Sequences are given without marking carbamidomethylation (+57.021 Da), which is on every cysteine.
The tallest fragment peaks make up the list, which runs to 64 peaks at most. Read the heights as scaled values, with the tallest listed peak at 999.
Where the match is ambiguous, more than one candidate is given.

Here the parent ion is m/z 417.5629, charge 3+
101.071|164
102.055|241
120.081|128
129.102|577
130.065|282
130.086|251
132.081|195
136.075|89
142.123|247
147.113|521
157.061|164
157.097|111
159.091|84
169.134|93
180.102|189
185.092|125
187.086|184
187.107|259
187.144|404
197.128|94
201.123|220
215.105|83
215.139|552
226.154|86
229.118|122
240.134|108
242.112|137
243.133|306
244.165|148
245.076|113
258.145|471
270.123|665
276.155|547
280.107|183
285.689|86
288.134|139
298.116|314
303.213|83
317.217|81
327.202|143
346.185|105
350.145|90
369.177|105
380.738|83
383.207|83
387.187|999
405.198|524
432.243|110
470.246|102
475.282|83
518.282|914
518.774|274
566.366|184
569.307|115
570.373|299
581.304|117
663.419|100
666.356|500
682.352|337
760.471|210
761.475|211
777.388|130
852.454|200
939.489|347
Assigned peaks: 147.113 (y1 +K) | 303.213 (y2 +R) | 581.304 (y4 +YD) | 682.352 (y5 +T) | 852.454 (y7 +GI) | 939.489 (y8 +S) | 470.246 (y8++) | 518.774 (y9++ +P) | 346.185 (y9+++) | 215.139 (b2 +IT) | 129.102 (y1-H2O) | 130.086 (y1-NH3) | 197.128 (b2-H2O) | 187.144 (a2) | 240.134 (SGI-H2O internal) | 242.112 (PSG internal) | 258.145 (SGI internal) | 136.075 (Imm-Y)
Proposed peptide: ITPSGITYDRK - firm, 99%
Calculated mass: 1249.6667 Da | Explained intensity: 31% | Bonds covered: 7 of 10 | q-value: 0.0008 | Source protein: E3 ubiquitin-protein ligase CHIP (STUB1, Q9UNE7) | Neutral mass: 1249.667 Da | Peptide ends: one end was not made by the enzyme | Order not fixed by the main ion series: I1-T2, G5-I6, Y8-D9

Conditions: Derived from Homo sapiens. The protease used was trypsin. Which fragmentation method? HCD.